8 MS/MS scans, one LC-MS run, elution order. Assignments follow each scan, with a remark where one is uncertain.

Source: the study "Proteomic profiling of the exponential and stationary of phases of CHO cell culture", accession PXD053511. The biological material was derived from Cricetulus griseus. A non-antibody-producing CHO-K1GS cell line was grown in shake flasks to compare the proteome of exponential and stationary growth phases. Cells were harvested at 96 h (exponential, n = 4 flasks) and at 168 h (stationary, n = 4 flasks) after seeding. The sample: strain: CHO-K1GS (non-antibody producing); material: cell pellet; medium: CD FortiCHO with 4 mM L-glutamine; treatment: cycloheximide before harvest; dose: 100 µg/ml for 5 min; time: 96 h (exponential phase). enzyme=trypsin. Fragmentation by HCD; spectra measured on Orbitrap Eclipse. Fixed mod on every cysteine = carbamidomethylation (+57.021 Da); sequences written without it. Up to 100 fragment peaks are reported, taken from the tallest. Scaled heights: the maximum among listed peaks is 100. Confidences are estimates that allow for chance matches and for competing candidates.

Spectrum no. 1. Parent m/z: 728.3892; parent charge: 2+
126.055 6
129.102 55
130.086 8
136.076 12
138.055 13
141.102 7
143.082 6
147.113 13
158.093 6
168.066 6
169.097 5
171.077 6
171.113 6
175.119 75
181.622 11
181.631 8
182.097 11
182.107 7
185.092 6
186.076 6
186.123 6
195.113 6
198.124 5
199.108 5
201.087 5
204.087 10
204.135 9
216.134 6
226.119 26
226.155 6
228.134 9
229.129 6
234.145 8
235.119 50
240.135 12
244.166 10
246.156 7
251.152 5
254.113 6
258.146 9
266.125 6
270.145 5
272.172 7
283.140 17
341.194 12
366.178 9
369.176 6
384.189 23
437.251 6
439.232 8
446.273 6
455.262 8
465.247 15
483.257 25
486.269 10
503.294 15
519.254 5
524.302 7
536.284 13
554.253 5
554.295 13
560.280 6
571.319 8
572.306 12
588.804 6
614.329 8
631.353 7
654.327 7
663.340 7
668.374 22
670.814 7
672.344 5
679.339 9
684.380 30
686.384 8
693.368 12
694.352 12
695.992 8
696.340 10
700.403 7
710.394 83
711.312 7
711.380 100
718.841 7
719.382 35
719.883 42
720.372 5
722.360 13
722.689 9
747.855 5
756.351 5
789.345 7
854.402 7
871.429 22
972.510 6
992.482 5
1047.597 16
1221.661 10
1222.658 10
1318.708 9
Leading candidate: HPSSPPVVNTVHGK
Confidence in the match: 0.70
Other candidates: -
Neutral mass: 1454.764 Da
Peak annotations: y(1) = 147.113 | y(2) = 204.135 | y(3) = 341.194 | y(10) = 1047.597 | y(10)^2+ = 524.302 | y(12) = 1221.661 | y(13) = 1318.708 | b(2) = 235.119 | y(1)-H2O = 129.102 | y(1)-NH3 = 130.086 | y(2)-H2O = 186.123 | precursor-H2O^2+ = 719.382 | precursor-NH3^2+ = 719.883 | y(12) isotope = 1222.658

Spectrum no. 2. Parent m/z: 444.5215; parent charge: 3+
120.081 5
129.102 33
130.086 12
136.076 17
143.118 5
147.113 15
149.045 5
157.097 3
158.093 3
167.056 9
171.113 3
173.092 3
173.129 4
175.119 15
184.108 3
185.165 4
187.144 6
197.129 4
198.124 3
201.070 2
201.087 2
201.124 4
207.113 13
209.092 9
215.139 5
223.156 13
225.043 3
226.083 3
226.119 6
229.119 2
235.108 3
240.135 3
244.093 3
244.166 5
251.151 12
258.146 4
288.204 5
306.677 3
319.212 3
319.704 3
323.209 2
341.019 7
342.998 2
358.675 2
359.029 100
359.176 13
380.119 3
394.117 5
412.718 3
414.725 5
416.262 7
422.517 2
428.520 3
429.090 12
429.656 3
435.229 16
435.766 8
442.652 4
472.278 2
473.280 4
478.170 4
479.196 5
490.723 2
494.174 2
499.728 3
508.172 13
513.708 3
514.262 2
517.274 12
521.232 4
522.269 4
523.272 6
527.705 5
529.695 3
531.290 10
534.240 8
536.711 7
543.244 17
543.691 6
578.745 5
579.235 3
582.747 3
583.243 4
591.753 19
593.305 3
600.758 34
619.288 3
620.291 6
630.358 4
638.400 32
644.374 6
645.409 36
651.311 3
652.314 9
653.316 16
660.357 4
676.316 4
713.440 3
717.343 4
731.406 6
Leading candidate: MDSTANEVEAVK plus a calcium ion in place of two protons (+37.947 Da), site not determined
Confidence in the match: 0.30
Other candidates: -
Neutral mass: 1330.543 Da
Peak annotations: y(1) = 147.113 | y(9)^2+ = 499.728 | y(10)^2+ = 543.244 | y(11)^2+ = 600.758 | y(1)-H2O = 129.102 | y(1)-NH3 = 130.086 | y(9)-H2O^2+ = 490.723 | y(10)-H2O^2+ = 534.240 | y(11)-H2O^2+ = 591.753

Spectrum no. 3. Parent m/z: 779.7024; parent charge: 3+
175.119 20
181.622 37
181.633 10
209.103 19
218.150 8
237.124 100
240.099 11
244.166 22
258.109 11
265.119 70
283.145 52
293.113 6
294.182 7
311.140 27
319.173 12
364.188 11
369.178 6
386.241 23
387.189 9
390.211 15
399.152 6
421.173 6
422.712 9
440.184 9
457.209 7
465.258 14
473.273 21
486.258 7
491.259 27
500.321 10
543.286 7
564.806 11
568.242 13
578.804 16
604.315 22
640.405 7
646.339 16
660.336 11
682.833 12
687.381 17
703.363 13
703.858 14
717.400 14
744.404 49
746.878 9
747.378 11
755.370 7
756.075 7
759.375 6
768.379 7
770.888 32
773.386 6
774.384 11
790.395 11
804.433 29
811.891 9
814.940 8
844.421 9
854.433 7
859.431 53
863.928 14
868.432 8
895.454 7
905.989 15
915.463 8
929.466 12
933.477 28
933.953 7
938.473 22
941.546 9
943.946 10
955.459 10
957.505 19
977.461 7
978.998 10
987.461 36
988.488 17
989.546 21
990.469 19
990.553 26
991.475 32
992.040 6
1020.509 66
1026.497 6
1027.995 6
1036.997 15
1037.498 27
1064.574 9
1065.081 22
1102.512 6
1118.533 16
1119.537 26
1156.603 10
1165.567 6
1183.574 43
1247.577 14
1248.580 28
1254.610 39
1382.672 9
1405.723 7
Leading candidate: TYVSCFSSPLSS(+79.97)PTKDQKPK
Confidence in the match: 0.75
Other candidates: TYVSCFSSPLS(+79.97)SPTKDQKPK - 0.20
Neutral mass: 2336.085 Da
Peak annotations for the first candidate: y(2) = 244.166 | y(4) = 500.321 | y(8) = 941.546 | y(12) = 1405.723 | y(12)^2+ = 703.363 | y(13)^2+ = 746.878 | y(14)^2+ = 790.395 | y(15)^2+ = 863.928 | y(16)^2+ = 943.946 | y(17)^2+ = 987.461 | y(18)^2+ = 1036.997 | y(19)^2+ = 1118.533 | b(2) = 265.119 | b(3) = 364.188 | y(15)-H3PO4^2+ = 814.940 | y(17)-H3PO4^2+ = 938.473 | y(18)-H2O^2+ = 1027.995 | a(2) = 237.124 | y(13)^2+ isotope = 747.378 | y(18)^2+ isotope = 1037.498

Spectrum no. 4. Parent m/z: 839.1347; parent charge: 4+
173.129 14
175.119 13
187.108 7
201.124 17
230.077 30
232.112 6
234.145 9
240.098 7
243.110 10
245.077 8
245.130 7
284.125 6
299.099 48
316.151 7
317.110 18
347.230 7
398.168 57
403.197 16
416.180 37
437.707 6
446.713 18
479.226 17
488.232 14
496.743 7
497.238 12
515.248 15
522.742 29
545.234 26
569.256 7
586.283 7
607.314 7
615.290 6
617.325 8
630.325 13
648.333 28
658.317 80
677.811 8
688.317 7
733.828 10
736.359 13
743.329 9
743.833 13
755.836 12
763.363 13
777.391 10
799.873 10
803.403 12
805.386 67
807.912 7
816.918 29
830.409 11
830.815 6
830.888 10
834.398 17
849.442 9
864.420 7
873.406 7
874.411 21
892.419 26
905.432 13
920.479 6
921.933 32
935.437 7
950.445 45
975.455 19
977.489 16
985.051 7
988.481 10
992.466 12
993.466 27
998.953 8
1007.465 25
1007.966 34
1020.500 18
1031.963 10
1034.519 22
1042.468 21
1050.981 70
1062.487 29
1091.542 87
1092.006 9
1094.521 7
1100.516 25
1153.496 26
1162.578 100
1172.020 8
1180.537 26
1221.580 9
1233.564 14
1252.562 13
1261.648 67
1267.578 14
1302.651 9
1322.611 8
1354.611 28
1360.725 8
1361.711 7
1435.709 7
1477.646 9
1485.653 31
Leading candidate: RGSDELFSTCVSNGPFIMSSSTSAAN(+0.98)GNDSKK as its M+1 isotope
Confidence in the match: 0.90
Other candidates: -
Modified residues: deamidation on N26
Matched intensity: 55%
Backbone bonds with an ion: 21 of 31
Neutral mass: 3352.510 Da (M+1 peak)
Peak annotations: y(6) = 648.333 | y(7) = 763.363 | y(8) = 834.398 | y(9) = 905.432 | y(10) = 992.466 | y(12) = 1180.537 | y(13) = 1267.578 | y(14) = 1354.611 | y(14)^2+ = 677.811 | y(15) = 1485.653 | y(15)^2+ = 743.329 | y(16)^2+ = 799.873 | y(17)^2+ = 873.406 | y(18)^2+ = 921.933 | y(19)^2+ = 950.445 | y(20)^2+ = 1007.465 | y(21)^2+ = 1050.981 | y(22)^2+ = 1100.516 | b(5) = 545.234 | b(6) = 658.317 | b(7) = 805.386 | b(7)^2+ = 403.197 | b(8) = 892.419 | b(8)^2+ = 446.713 | b(9) = 993.466 | b(9)^2+ = 497.238 | b(10) = 1153.496 | b(11) = 1252.562 | b(14)^2+ = 755.836 | y(6)-H2O = 630.325 | y(20)-NH3^2+ = 998.953 | y(21)-NH3^2+ = 1042.468 | y(22)-NH3^2+ = 1092.006 | b(8)-H2O = 874.411 | b(8)-H2O^2+ = 437.707 | b(9)-H2O = 975.455 | b(9)-H2O^2+ = 488.232 | b(22)-H2O^2+ = 1172.020 | a(7) = 777.391 | a(8) = 864.420 | internal VS = 187.108 | internal ND = 230.077 | internal DE = 245.077 | internal PF = 245.130 | internal NDS-H2O = 299.099 | internal NDS = 317.110 | y(15)^2+ isotope = 743.833 | y(20)^2+ isotope = 1007.966

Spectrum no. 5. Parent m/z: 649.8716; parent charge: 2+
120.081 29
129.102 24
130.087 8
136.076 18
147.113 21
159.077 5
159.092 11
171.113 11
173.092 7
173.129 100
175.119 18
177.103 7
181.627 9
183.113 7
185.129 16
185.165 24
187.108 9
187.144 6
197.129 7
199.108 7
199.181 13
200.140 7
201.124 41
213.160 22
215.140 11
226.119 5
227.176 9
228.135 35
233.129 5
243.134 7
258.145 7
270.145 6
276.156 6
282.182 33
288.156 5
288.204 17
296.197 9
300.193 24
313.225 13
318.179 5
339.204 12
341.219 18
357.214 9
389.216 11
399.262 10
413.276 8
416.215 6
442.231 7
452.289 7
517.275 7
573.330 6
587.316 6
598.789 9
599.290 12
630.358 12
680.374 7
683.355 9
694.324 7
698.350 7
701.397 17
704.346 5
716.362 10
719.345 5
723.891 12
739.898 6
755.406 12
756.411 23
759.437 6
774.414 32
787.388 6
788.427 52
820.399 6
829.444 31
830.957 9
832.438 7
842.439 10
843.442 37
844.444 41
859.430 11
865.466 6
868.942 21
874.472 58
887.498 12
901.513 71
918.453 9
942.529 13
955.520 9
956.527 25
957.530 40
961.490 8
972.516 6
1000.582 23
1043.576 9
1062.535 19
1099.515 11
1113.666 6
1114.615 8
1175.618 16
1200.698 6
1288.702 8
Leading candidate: IAATILT(+27.99)SPDLR
Confidence in the match: 0.35
Other candidates: -
Neutral mass: 1297.729 Da
Peak annotations: y(1) = 175.119 | y(2) = 288.204 | y(5) = 587.316 | y(6) = 716.362 | y(7) = 829.444 | y(8) = 942.529 | y(9) = 1043.576 | y(10) = 1114.615 | b(2) = 185.129 | b(4) = 357.214 | y(6)-H2O = 698.350 | b(4)-H2O = 339.204 | b(5)-H2O = 452.289

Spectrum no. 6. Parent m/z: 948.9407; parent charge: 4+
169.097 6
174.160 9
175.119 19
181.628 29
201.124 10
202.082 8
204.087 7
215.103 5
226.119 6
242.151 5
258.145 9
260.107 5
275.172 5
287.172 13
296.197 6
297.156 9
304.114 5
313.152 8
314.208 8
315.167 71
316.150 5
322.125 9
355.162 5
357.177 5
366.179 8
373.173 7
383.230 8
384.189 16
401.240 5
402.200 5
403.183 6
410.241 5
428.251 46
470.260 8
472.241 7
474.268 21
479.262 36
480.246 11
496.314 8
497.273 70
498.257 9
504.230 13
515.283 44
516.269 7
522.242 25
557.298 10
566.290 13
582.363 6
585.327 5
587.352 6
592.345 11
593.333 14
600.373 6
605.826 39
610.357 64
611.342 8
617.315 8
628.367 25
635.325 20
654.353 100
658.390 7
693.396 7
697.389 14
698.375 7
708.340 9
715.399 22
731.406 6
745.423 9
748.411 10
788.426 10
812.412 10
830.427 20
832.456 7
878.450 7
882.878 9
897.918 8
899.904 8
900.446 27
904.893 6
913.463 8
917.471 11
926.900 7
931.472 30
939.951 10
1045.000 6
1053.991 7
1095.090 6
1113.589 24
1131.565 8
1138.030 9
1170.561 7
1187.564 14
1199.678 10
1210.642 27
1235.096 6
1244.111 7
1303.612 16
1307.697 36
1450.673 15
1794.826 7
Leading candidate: VDTGVILEEGELKDDGEDSEMQVDGPSDSSAIAQQK as its M+1 isotope
Confidence in the match: 0.90
Other candidates: -
Modified residues: none
Matched intensity: 10%
Backbone bonds with an ion: 13 of 35
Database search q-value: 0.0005
Neutral mass: 3791.734 Da (M+1 peak)
Peak annotations: y(2) = 275.172 | y(4) = 474.268 | y(5) = 587.352 | y(6) = 658.390 | y(7) = 745.423 | y(8) = 832.456 | y(11) = 1131.565 | y(11)^2+ = 566.290 | y(13) = 1303.612 | b(2) = 215.103 | b(3) = 316.150 | b(4) = 373.173 | b(5) = 472.241 | b(6) = 585.327 | y(2)-NH3 = 258.145 | b(4)-H2O = 355.162

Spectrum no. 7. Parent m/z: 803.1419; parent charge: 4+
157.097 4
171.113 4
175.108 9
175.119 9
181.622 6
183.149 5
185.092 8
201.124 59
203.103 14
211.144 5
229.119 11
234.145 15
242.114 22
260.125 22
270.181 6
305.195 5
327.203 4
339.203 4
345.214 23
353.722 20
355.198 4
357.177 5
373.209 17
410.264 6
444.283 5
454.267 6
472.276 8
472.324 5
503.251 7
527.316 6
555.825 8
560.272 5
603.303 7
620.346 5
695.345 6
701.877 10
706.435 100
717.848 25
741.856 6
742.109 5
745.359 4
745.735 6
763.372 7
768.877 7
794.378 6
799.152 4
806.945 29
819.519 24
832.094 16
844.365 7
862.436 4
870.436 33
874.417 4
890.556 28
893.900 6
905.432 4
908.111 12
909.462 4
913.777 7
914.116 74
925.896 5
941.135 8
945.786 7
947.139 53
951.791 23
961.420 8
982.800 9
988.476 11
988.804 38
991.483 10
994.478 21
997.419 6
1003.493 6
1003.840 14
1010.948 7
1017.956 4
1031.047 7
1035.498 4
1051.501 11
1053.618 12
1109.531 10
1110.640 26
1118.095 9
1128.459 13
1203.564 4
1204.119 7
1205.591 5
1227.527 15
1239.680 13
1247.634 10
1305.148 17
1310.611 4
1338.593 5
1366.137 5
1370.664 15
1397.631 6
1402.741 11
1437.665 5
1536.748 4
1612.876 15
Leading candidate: RYLGDASVEPDPLQMPSFPPDYGFPERK as its M+1 isotope
Confidence in the match: 0.60
Other candidates: -
Neutral mass: 3208.538 Da (M+1 peak)
Peak annotations: y(10) = 1205.591 | y(10)^2+ = 603.303 | y(13) = 1536.748 | y(13)^2+ = 768.877 | y(17)^2+ = 1003.493 | y(19)^2+ = 1109.531 | b(7) = 763.372 | b(8) = 862.436 | b(9) = 991.483 | b(11) = 1203.564 | b(7)-H2O = 745.359

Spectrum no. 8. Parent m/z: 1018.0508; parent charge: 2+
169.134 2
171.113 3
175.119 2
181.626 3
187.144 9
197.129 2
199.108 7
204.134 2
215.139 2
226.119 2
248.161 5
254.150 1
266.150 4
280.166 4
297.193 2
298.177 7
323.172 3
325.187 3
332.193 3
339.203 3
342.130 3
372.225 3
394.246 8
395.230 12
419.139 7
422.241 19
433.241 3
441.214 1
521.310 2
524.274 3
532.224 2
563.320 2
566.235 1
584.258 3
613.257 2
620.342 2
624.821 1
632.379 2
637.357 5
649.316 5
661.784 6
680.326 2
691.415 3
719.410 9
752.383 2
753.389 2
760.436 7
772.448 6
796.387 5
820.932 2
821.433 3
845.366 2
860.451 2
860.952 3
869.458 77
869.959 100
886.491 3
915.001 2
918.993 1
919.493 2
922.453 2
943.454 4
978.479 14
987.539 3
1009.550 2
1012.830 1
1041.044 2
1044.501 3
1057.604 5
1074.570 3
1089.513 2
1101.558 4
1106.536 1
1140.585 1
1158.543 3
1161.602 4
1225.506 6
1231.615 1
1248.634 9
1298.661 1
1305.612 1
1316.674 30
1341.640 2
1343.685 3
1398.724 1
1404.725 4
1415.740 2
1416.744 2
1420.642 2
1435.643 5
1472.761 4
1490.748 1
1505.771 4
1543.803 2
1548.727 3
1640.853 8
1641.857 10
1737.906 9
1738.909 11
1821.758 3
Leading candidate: TPVPPAGVPLQPEDLEFTK
Confidence in the match: 0.90
Other candidates: -
Modified residues: none
Matched intensity: 69%
Backbone bonds with an ion: 14 of 18
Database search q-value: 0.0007
Taxon: Cricetulus griseus
Neutral mass: 2034.087 Da
Peak annotations: y(2) = 248.161 | y(4) = 524.274 | y(5) = 637.357 | y(6) = 752.383 | y(8) = 978.479 | y(9) = 1106.536 | y(11) = 1316.674 | y(12) = 1415.740 | y(13) = 1472.761 | y(14) = 1543.803 | y(15)^2+ = 820.932 | y(16) = 1737.906 | y(16)^2+ = 869.458 | y(17)^2+ = 918.993 | b(2) = 199.108 | b(3) = 298.177 | b(4) = 395.230 | b(6) = 563.320 | b(7) = 620.342 | b(8) = 719.410 | b(11) = 1057.604 | b(14) = 1398.724 | b(16) = 1640.853 | y(9)-NH3 = 1089.513 | y(11)-H2O = 1298.661 | y(16)-H2O^2+ = 860.451 | y(16)-NH3^2+ = 860.952 | b(3)-H2O = 280.166 | a(2) = 171.113 | a(8) = 691.415 | internal PAG = 226.119 | internal GVP = 254.150 | internal PPA = 266.150 | internal PPAG = 323.172 | internal PAGV = 325.187 | internal PLQ = 339.203 | internal PED = 342.130 | internal PPAGV = 422.241 | internal PEDLE = 584.258 | internal PLQPED = 680.326 | y(15)^2+ isotope = 821.433 | y(16)^2+ isotope = 869.959 | y(17)^2+ isotope = 919.493 | y(12) isotope = 1416.744 | b(16) isotope = 1641.857 | y(16) isotope = 1738.909